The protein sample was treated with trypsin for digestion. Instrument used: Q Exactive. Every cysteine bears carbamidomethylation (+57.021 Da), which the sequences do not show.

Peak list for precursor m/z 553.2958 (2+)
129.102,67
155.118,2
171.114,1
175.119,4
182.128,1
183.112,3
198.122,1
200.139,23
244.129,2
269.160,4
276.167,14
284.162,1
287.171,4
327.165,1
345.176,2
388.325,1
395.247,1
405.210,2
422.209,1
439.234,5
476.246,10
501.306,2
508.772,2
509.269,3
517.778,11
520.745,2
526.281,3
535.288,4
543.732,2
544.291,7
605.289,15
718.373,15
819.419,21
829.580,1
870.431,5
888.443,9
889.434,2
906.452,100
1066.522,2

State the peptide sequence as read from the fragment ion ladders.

The precursor has m/z 553.2958 and charge 2+, which gives a neutral mass of 1104.577 Da.

y series read C-terminus first; origin at water plus a proton (19.018):
y1 175.119: +156.101 = R
y2 276.167: +101.048 = T
y3 405.210: +129.043 = E
y4 476.246: +71.036 = A
y5 605.289: +129.043 = E
y6 718.373: +113.084 = L/I
y7 819.419: +101.046 = T
y8 906.452: +87.033 = S
Whole peptide (MH+) minus the last y ion: 199.13 = possibly A + K (order not shown)

b series, read from the N-terminus, starting from a proton (1.007):
b2 200.139: +199.132 = possibly A + K (order not shown)
b3 287.171: +87.032 = S
b5 501.306: +214.135 = possibly L/I + T (order not shown)

From these steps alone: {199.132}STLEAETR. Each L may be isoleucine.

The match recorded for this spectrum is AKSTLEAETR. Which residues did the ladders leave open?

199.132 = AK (calculated 199.132)
Whole peptide: calculated 1104.578 Da, measured 1104.577.

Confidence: 99%
Assignments: 175.119 [y1], 182.128 [b2-18], 183.112 [b2-17], 200.139 [b2], 269.160 [b3-18], 276.167 [y2], 287.171 [b3], 405.210 [y3], 476.246 [y4], 501.306 [b5], 508.772 [y9-18^2+], 509.269 [y9-17^2+], 517.778 [y9^2+], 544.291 [parent-18^2+], 605.289 [y5], 718.373 [y6], 819.419 [y7], 888.443 [y8-18], 889.434 [y8-17], 906.452 [y8]